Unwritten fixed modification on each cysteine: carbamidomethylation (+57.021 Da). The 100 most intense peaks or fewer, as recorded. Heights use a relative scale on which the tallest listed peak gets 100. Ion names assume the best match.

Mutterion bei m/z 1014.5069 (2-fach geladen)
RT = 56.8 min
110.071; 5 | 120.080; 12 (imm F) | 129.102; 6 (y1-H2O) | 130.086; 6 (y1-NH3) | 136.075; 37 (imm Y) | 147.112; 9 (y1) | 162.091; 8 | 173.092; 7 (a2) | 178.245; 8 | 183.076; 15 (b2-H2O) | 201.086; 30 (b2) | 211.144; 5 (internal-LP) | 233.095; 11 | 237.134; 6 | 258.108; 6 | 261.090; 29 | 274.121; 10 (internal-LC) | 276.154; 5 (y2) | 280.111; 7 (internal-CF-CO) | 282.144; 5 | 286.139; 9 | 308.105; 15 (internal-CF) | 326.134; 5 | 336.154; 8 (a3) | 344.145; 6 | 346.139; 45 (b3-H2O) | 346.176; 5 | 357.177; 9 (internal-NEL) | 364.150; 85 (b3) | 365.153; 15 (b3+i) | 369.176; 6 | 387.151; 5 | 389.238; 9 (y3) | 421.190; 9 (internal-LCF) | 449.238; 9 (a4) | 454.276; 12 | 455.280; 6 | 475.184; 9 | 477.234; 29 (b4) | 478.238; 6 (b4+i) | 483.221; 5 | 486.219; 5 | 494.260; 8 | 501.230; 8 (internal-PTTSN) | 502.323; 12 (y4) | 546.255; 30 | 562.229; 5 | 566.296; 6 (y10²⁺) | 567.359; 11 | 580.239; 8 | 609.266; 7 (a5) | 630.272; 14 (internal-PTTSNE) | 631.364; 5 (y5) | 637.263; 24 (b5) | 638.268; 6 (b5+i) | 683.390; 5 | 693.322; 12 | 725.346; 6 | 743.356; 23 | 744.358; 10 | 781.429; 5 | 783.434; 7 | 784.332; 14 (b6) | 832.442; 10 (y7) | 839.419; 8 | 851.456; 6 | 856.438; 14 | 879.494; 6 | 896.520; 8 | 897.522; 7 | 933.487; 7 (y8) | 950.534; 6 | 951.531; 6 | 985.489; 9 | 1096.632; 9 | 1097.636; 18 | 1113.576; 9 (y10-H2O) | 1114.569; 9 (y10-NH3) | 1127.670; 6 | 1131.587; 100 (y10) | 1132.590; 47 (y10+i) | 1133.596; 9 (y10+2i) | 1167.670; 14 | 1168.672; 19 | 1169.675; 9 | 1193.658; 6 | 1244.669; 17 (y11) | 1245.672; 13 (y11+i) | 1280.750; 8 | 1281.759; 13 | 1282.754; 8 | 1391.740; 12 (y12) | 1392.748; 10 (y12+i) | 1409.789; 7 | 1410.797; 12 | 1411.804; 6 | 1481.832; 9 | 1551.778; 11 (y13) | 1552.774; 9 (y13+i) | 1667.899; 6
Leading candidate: [Delta:H(2)C(2)]-SSYLCFLPTTSNELLEK
Posterior probability: 90%
Could also be: none found
PTMs: an acetaldehyde adduct on the N-terminus | Calculated monoisotopic mass: 2026.9921 Da | Error: +3.5 ppm | Explained intensity: 60% | Bonds covered: 13 of 16

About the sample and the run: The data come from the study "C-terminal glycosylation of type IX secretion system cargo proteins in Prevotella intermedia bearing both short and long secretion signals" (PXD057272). Sample origin: Prevotella intermedia ATCC 25611 = DSM 20706. Recorded for this sample: strain: ATCC 25611; medium: brain-heart infusion and tryptic soy broth with hemin, vitamin K and cysteine; time: 24 h growth. Proteolysis: trypsin. Acquisition instrument: Orbitrap Fusion Lumos.